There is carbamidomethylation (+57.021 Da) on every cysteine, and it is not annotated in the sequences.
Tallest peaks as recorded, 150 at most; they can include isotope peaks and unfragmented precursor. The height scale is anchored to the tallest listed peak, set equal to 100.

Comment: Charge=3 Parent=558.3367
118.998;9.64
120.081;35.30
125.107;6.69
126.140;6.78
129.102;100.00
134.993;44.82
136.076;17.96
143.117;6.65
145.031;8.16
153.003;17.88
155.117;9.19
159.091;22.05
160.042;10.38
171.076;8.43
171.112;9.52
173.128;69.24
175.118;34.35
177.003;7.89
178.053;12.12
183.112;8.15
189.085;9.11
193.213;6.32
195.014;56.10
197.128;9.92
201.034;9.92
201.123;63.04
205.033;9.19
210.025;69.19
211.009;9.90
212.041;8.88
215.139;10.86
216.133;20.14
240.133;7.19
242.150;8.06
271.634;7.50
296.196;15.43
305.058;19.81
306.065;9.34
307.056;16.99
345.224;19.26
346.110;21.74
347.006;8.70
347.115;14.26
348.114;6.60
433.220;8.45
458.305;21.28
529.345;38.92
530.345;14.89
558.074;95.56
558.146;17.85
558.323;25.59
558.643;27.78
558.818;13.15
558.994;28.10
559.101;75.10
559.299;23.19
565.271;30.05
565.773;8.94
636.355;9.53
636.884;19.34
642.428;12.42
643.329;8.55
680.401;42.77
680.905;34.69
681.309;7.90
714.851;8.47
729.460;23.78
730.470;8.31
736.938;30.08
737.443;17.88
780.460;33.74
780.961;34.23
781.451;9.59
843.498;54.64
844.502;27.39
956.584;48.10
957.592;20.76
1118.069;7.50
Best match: LSLSTSKLNSLAIGLR
Certainty: firm
Formula: C73H133N21O23 | Precursor error: -0.0 ppm | Matched intensity: 43% | Observed mass: 1671.988 Da | Residues whose order the peaks leave open: T5-K7, G14-L15
Annotation: y(1) 175.118; y(3) 345.224; y(4) 458.305; y(5) 529.345; y(6) 642.428; y(7) 729.460; y(8) 843.498; y(9) 956.584; y(12)++ 636.884; y(13)++ 680.401; y(14)++ 736.938; y(15)++ 780.460; b(2) 201.123; b(2)-H2O 183.112; b(3)-H2O 296.196; a(2) 173.128; internal-IG-CO 143.117; internal-ST-H2O 171.076; internal-IG 171.112; internal-ST 189.085; internal-SK 216.133; internal-AIG 242.150; y(5) M+1 530.345; y(13)++ M+1 680.905; y(7) M+1 730.470; y(14)++ M+1 737.443; y(15)++ M+1 780.961; y(8) M+1 844.502; y(9) M+1 957.592

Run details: The study covers Homo sapiens and Mus musculus. Proteins were proteolysed with trypsin. Mass spectrometer: Q Exactive.